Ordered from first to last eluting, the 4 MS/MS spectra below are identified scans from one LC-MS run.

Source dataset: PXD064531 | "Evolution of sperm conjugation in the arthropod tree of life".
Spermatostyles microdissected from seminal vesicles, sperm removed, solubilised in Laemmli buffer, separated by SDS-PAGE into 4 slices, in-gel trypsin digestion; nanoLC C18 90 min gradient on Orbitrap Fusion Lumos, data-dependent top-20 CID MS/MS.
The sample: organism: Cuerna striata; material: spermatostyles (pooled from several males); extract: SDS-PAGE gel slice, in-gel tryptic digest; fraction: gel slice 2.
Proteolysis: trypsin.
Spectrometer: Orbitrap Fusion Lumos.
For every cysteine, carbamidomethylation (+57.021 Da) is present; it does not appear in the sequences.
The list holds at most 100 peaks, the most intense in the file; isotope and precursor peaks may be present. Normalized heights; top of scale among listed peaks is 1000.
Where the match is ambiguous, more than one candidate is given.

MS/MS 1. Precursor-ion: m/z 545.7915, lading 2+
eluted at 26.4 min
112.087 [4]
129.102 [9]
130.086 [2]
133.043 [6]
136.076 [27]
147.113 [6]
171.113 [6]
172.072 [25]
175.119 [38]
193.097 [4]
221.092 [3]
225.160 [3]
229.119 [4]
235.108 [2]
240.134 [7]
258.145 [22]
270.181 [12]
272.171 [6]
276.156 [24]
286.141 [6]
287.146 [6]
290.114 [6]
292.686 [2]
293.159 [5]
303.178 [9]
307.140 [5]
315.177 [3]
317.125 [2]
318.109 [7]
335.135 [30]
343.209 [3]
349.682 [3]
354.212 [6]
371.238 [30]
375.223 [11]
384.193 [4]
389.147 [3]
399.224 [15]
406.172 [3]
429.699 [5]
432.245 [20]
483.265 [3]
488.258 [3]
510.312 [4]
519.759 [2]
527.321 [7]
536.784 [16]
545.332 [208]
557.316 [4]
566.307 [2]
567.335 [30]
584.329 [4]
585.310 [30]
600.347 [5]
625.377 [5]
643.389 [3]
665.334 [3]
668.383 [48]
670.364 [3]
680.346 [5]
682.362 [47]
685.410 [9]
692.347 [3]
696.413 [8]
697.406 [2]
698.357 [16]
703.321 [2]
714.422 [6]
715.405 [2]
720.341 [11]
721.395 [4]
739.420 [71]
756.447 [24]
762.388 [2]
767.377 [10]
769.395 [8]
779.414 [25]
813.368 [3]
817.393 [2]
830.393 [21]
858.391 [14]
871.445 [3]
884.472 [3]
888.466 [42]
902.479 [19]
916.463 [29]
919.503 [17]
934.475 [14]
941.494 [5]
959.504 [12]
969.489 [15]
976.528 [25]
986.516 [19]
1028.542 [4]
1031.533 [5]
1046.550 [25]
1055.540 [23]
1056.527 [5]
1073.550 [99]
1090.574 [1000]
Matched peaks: y1 +R = 175.119, y3 +PV = 371.238, y5++ +GR = 292.686, y6 +T = 685.410, y6++ = 343.209, y7 +A = 756.447, y8 +Y = 919.503, y9 +G = 976.528, b2 +NG = 172.072, b3 +Y = 335.135, b4 +A = 406.172, b7 +TGR = 720.341, b8 +P = 817.393, b9 +V = 916.463, y3-NH3 = 354.212, y4-NH3 = 510.312, y5-NH3 = 567.335, y6-NH3 = 668.383, y7-NH3 = 739.420, y8-NH3 = 902.479, y9-NH3 = 959.504, b3-H2O = 317.125, b3-NH3 = 318.109, b4-NH3 = 389.147, b7-NH3 = 703.321, a3 = 307.140, a7 = 692.347, a9 = 888.466, precursor-H2O++ = 536.784, precursor = 1090.574, internal TGR = 315.177, Imm-R-NH3 = 112.087, Imm-Y = 136.076
Proposed peptide: NGYATGRPVR (firm)
Theoretical neutral mass: 1089.5679 Da
Error: +0.5 ppm
Source protein: Cytosol aminopeptidase domain-containing protein (g.27273, A0A1B6GLC1)

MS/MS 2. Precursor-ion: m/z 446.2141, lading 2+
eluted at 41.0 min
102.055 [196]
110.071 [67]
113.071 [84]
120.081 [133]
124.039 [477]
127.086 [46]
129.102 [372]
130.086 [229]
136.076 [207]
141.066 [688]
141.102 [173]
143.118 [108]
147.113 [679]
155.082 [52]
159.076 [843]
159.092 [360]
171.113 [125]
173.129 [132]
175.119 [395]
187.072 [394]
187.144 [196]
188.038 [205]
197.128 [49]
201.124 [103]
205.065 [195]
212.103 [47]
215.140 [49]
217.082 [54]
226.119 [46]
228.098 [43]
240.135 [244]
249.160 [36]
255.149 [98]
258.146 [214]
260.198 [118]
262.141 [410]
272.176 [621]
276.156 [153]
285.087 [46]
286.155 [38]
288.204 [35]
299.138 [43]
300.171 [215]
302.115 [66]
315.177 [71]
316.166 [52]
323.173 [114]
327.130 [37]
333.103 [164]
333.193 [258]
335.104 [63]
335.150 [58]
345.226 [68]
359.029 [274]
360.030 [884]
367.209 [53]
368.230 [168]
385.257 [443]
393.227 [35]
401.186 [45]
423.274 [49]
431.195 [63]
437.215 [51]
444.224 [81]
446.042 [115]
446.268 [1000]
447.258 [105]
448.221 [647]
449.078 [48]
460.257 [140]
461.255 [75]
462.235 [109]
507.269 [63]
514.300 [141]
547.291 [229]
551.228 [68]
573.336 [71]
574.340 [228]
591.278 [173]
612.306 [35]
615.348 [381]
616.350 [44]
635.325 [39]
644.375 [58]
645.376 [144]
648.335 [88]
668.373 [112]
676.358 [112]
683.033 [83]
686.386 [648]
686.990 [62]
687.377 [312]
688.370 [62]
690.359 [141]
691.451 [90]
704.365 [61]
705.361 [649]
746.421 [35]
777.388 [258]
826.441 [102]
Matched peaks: y1 +K = 147.113, y2 +D = 262.141, y3 +W = 448.221, y4 +V = 547.291, y5 +T = 648.335, y6 +G = 705.361, b2 +GE = 187.072, y1-H2O = 129.102, y1-NH3 = 130.086, y3-NH3 = 431.195, b4-H2O = 327.130, a2 = 159.076, precursor-H2O++ = 437.215, internal GTV-H2O = 240.135, internal GTV = 258.146, internal VWD = 401.186, internal GTVW = 444.224, Imm-E = 102.055, Imm-W = 159.092
Proposed peptide: GEGTVWDK (firm)
Theoretical neutral mass: 890.4134 Da
Error: +0.3 ppm
Source protein: Uncharacterized protein (g.16029, A0A1B6GEX7)

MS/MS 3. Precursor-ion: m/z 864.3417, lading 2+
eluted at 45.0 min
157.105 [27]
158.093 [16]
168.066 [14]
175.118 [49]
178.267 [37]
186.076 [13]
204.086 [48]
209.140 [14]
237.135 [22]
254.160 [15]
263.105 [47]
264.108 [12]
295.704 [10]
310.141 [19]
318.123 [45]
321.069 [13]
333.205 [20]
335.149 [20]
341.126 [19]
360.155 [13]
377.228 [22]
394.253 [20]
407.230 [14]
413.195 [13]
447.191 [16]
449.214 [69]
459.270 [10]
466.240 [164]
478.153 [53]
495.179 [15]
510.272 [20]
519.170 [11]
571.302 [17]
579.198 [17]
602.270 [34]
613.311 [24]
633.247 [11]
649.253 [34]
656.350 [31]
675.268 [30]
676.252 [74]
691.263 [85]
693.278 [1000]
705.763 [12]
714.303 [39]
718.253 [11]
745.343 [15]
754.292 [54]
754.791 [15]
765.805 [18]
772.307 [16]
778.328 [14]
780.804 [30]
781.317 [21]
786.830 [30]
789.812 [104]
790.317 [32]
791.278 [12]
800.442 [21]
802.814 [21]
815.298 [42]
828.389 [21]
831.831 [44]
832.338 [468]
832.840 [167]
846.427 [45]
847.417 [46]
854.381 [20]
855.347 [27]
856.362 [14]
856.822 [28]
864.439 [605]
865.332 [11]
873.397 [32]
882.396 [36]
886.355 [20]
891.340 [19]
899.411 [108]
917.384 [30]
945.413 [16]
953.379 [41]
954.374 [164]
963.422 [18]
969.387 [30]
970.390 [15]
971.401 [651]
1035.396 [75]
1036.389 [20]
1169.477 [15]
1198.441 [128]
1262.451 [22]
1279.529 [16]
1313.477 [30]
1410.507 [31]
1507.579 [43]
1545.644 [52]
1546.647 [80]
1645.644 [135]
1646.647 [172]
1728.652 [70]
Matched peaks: y1 +R = 175.118, y2 +C = 335.149, y3 +C = 495.179, y5 +PT = 693.278, y9 = 1262.451, b2 +RP = 254.160, b4 +PD = 466.240, b5 +F = 613.311, b8 +CM[Oxidation]D = 1035.396, y1-NH3 = 158.093, y2-NH3 = 318.123, y3-NH3 = 478.153, y4-NH3 = 579.198, y5-H2O = 675.268, y5-NH3 = 676.252, y6-NH3 = 791.278, y7-CH4SO = 891.340, y9-CH4SO = 1198.441, y12-CH4SO = 1507.579, b2-NH3 = 237.135, b3-H2O = 333.205, b4-NH3 = 449.214, b8-CH4SO = 971.401, precursor-CH4SO++ = 832.338, internal PPD = 310.141, internal PDF = 360.155, internal PTCC = 519.170, precursor-CH4SO++ isotope = 832.840
Proposed peptide: RPPDFCM[Oxidation]DPTCCR (firm)
Theoretical neutral mass: 1726.6684 Da
Error: +0.3 ppm

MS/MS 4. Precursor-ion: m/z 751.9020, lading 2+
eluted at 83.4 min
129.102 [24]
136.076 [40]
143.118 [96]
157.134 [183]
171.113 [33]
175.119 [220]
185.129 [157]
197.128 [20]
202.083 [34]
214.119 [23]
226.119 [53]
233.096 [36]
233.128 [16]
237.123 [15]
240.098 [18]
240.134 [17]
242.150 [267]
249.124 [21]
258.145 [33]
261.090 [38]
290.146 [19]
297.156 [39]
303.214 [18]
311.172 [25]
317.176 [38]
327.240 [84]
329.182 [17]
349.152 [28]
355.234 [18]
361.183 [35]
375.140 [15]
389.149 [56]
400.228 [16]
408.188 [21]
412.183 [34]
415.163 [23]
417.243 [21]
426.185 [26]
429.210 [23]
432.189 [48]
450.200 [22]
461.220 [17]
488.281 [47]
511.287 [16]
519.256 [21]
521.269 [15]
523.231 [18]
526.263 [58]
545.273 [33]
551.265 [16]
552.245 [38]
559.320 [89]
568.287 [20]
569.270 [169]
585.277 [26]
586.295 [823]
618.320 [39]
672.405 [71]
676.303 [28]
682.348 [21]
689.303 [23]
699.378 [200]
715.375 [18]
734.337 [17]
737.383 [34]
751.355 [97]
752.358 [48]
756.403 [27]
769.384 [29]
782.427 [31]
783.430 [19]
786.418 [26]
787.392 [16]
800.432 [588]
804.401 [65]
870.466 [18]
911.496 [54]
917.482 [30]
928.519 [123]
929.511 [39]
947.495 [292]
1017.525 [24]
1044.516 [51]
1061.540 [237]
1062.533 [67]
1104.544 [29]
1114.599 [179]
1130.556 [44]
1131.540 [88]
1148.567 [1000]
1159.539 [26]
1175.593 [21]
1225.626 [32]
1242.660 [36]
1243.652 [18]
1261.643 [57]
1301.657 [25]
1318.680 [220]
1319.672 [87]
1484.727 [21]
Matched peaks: y1 +R = 175.119, y2 +D = 290.146, y3 +A = 361.183, y5 +PQ = 586.295, y6 +I = 699.378, y7 +T = 800.432, y8 +F = 947.495, y9 +N = 1061.540, y10 +S = 1148.567, y11 +I = 1261.643, y12 +G = 1318.680, b2 +AI = 185.129, b3 +G = 242.150, b4 +I = 355.234, y5-H2O = 568.287, y5-NH3 = 569.270, y6-NH3 = 682.348, y9-NH3 = 1044.516, y10-H2O = 1130.556, y10-NH3 = 1131.540, y12-NH3 = 1301.657, b8-H2O = 786.418, b8-NH3 = 787.392, a2 = 157.134, a4 = 327.240, internal IG-CO = 143.118, internal IG = 171.113, internal SN = 202.083, internal PQ = 226.119, internal GIS-H2O = 240.134, internal FT = 249.124, internal GIS = 258.145, internal PQA = 297.156, internal SNF = 349.152, internal PQAD = 412.183, internal SNFT = 450.200, y12 isotope = 1319.672
Proposed peptide: AIGISNFTIPQADR (firm)
Theoretical neutral mass: 1501.7889 Da
Error: +0.4 ppm
Source protein: NADP-dependent oxidoreductase domain-containing protein (g.21769, A0A1B6EW77)
Looks chimeric with: MEQWQQLAALER/2 at m/z 751.88, with b2 = 261.090, b3 = 389.149, y3 = 417.243, y4 = 488.281, y5 = 559.320, y6 = 672.405, y8 = 928.519, y9 = 1114.599, y10 = 1242.660